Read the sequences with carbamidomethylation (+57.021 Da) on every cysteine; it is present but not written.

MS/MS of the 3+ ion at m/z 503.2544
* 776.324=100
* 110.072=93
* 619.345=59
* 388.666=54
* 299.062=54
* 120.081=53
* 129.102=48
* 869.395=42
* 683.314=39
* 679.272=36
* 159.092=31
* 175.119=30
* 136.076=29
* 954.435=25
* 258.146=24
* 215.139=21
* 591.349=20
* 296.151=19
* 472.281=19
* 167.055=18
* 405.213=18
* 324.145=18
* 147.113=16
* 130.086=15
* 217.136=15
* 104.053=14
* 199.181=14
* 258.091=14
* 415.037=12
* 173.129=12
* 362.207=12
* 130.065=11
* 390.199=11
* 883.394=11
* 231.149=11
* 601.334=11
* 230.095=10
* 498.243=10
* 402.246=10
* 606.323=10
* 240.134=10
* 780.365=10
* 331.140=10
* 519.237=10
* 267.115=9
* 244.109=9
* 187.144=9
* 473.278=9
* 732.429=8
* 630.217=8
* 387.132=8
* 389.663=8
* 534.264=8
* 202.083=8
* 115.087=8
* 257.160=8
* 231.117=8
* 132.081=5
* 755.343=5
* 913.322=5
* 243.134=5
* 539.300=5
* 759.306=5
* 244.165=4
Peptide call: KETLFIPCENEK
Assignment confidence: 0.99
Molecular formula: C66H106N16O22S
Theoretical neutral mass: 1506.7388 Da
Precursor mass error: +1.7 ppm
Intensity explained: 42%
Taxon: Homo sapiens
Neutral mass: 1506.741 Da
Order not shown by the fragments: K1-E2, T3-L4, N10-E11
Peak identities:
147.113,y1
390.199,y3
519.237,y4
679.272,y5
776.324,y6
388.666,y6 2+
258.146,b2
472.281,b4
619.345,b5
732.429,b6
129.102,y1-H2O
130.086,y1-NH3
240.134,b2-H2O
601.334,b5-H2O
591.349,a5
362.207,int. TLF
387.132,int. PCE
630.217,int. PCENE
120.081,immonium F

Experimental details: Sample source (organism): Homo sapiens. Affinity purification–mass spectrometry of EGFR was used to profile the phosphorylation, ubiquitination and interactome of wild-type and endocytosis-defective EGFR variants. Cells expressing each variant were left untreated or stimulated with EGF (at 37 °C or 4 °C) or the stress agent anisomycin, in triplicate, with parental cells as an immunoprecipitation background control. Sample conditions: material: cells; treatment: EGF; extract: EGFR immunoprecipitate; method: AP-MS, Q Exactive. Protease for the digest: trypsin. Fragmentation was done with HCD.